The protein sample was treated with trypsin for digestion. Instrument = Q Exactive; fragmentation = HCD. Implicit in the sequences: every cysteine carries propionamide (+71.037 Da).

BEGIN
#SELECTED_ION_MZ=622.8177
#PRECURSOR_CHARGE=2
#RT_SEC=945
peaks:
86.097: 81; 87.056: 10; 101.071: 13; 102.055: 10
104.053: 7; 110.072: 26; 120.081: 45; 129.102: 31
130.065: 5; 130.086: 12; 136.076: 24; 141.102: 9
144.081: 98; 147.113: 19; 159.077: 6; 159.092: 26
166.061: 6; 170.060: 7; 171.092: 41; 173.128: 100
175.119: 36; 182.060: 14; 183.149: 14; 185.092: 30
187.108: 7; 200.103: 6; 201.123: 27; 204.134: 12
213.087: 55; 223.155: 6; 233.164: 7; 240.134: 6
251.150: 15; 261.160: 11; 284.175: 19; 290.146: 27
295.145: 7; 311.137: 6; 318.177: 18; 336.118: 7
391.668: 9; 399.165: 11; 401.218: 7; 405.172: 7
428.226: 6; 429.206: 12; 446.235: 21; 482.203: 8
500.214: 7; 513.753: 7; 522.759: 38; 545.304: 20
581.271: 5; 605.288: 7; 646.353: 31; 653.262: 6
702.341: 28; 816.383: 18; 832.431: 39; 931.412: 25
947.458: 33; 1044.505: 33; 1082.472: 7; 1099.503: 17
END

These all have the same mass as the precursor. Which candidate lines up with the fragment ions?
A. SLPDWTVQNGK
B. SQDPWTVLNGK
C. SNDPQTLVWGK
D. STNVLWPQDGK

Candidate A.

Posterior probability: 0.99
Matched peaks:
  173.13 a2+
  86.10 immonium L/I
  213.09 int(PD)
  832.43 y7+
  522.76 y9++
  947.46 y8+
  1044.51 y9+
  646.35 y6+
  129.10 y1-H2O+
  185.09 int(PD-CO)
  201.12 b2+
  159.09 immonium W
  446.24 y4+
  545.30 y5+
  147.11 y1+
  318.18 y3+
  101.07 immonium Q
  429.21 y4-NH3+
  130.09 y1-NH3+
  204.13 y2+
  399.17 int(PDW)
  87.06 immonium N
  513.75 y9-H2O++
  500.21 int(PDWT)
  187.11 y2-NH3+
  428.23 y4-H2O+
  581.27 b5-H2O+